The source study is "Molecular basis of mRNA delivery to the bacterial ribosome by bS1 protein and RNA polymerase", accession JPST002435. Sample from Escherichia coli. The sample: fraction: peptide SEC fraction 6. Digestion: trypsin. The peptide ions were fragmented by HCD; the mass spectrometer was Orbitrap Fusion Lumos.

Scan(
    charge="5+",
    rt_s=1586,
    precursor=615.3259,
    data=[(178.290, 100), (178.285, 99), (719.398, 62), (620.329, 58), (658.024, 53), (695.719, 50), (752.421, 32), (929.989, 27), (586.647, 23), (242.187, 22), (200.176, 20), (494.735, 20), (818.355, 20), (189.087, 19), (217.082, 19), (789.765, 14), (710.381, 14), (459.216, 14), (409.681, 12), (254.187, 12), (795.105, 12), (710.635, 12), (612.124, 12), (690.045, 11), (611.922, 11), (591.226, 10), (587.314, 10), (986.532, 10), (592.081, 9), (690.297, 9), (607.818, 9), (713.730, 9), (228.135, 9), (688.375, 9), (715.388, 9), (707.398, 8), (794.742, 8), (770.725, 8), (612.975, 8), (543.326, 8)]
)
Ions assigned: {"y15+++": 586.647, "y16++ +T": 929.989, "y16+++": 620.329, "y17++ +L": 986.532, "y17+++": 658.024, "y18+++ +L": 695.719, "y19+++ +A": 719.398, "y20+++ +V": 752.421, "y21+++ +Q": 795.105, "b2 +DT": 217.082, "b6": 591.226, "b7 +V": 690.297, "b8 +Q": 818.355, "a2": 189.087, "prec-NH3^5": 611.922, "internal VQ": 228.135, "prec-NH3^5 isotope": 612.124}
Best hit: DTGSTEVQVALLTAQINHLQGHFAEHKK
P(correct): 0.90
Lower-ranked matches: none
PTMs: none | Elemental formula: C134H214N40O43 | Error: +4.6 ppm | Intensity explained: 49% | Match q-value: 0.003 | From protein: Small ribosomal subunit protein uS15 (rpsO, Q8X9M2) | Protein's organism: Escherichia coli